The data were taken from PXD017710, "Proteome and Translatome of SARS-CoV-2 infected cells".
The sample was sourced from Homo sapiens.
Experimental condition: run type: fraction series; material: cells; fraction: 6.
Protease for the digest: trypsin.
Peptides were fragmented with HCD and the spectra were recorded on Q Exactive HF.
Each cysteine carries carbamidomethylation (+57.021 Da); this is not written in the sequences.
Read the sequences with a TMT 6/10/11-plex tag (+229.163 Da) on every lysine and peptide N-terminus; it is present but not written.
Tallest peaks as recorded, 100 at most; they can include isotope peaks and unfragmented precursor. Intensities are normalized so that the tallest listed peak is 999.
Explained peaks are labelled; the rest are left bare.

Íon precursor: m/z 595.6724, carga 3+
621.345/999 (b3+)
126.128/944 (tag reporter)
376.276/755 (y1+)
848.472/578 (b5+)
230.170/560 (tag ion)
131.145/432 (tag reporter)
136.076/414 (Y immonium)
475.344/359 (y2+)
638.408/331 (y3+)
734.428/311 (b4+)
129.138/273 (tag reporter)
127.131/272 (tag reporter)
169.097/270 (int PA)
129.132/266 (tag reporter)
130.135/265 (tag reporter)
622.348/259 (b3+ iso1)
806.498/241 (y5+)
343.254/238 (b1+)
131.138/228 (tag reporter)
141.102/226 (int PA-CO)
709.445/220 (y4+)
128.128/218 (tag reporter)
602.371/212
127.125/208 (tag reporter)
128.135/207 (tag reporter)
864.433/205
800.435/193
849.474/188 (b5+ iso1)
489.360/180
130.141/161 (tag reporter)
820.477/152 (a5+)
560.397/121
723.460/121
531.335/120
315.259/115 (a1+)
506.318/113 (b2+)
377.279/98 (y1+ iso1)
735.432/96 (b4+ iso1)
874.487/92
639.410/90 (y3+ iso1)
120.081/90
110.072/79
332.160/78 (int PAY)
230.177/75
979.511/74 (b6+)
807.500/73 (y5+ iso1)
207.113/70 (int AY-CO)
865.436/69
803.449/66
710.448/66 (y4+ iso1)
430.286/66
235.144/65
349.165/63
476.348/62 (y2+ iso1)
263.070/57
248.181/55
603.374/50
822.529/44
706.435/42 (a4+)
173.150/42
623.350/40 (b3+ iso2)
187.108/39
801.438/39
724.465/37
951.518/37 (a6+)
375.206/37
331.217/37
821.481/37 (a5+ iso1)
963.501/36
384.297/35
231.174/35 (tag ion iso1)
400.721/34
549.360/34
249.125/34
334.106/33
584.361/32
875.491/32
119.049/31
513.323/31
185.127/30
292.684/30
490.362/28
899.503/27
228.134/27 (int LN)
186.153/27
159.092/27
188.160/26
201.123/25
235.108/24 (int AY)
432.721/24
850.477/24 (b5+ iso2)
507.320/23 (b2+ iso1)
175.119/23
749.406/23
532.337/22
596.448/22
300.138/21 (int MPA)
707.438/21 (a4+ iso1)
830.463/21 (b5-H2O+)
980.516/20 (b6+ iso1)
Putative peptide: LYDLNMPAYVK
Reliability: 99%
Competing matches: none
Molecular formula: C78[13C]8H135N15[15N]2O21S; Precursor error: +0.3 ppm; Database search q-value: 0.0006; Protein: SH2/SH3 adapter protein NCK1 (NCK1, P16333); Location: 104-114; Taxon: Homo sapiens; Measured neutral mass: 1783.995 Da